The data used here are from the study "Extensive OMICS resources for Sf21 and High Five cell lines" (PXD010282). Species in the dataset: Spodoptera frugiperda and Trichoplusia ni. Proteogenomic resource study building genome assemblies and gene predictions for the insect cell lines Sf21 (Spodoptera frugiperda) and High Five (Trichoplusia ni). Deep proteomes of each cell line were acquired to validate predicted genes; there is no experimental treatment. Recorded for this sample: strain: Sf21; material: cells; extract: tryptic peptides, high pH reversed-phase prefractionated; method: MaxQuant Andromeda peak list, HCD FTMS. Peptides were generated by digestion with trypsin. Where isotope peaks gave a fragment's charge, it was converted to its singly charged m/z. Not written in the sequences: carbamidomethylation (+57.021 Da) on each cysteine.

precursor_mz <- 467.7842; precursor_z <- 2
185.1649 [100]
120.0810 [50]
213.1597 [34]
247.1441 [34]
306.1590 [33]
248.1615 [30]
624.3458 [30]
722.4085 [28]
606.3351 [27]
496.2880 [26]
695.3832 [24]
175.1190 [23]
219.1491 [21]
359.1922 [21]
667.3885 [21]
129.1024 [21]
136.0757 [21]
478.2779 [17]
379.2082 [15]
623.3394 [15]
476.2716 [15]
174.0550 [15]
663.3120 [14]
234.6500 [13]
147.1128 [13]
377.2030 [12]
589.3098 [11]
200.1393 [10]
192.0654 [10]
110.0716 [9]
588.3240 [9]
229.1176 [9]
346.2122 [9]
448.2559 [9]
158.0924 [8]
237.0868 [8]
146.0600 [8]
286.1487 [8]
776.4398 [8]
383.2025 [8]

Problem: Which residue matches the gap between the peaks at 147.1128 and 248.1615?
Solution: Observed 101.0487, residue mass 101.0477, matched to threonine (T).

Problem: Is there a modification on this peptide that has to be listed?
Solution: Nope.

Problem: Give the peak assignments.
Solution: 147.1128 [y1], 248.1615 [y2], 377.2030 [y3], 476.2716 [y4], 623.3394 [y5], 722.4085 [y6], 213.1597 [b2], 129.1024 [y1-H2O], 359.1922 [y3-H2O], 185.1649 [a2], 346.2122 [internal VFV], 120.0810 [imm. F]

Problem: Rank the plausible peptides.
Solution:
#1 VIVFVETK, probability 99%

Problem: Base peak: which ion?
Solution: You are looking at a2 at m/z 185.1649, which corresponds to the first 2 residues (VI), charge 1+, minus CO.

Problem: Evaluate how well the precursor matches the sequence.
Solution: Using the theoretical m/z of 467.7840, one obtains an error of +0.4 ppm.

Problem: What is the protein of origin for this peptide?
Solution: RNA helicase (LOC118273842, A0A9R0ENI8, Spodoptera frugiperda), residues 481 to 488 (shared; other genes: 1).